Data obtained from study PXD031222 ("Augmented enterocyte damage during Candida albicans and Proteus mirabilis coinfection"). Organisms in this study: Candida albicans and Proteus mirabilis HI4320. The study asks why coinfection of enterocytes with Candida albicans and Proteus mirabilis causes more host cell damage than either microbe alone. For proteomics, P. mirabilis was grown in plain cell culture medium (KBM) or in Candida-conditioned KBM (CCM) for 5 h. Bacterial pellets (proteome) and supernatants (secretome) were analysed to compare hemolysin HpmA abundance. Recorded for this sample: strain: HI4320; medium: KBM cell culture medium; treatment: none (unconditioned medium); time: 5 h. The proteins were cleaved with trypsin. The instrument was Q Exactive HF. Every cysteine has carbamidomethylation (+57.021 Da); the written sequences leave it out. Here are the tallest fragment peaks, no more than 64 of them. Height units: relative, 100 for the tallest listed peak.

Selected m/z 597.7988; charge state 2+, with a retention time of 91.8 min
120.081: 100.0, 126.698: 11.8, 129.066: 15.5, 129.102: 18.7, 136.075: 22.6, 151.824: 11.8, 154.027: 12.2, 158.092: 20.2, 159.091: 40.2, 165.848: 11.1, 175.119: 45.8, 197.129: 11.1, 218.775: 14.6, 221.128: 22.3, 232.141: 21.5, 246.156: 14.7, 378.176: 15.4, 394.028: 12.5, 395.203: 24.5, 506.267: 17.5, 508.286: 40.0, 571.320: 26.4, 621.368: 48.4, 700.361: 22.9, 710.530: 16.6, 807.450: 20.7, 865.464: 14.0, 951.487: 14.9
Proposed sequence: AGDSGWLLYGR (prob. 99%)
Elemental formula: C54H79N15O16
Theoretical neutral mass: 1193.5829 Da
Intensity explained: 47%
Bonds covered: 7 of 10
Protein's organism: Proteus mirabilis
Neutral mass: 1193.583 Da
Residues the ladder does not order: A1-G2, D3-G5
Interpreted peaks: 129.066 [b2], 136.075 [immonium Y], 158.092 [y1-NH3], 159.091 [immonium W], 175.119 [y1], 232.141 [y2], 378.176 [y3-NH3], 395.203 [y3], 508.286 [y4], 621.368 [y5], 807.450 [y6]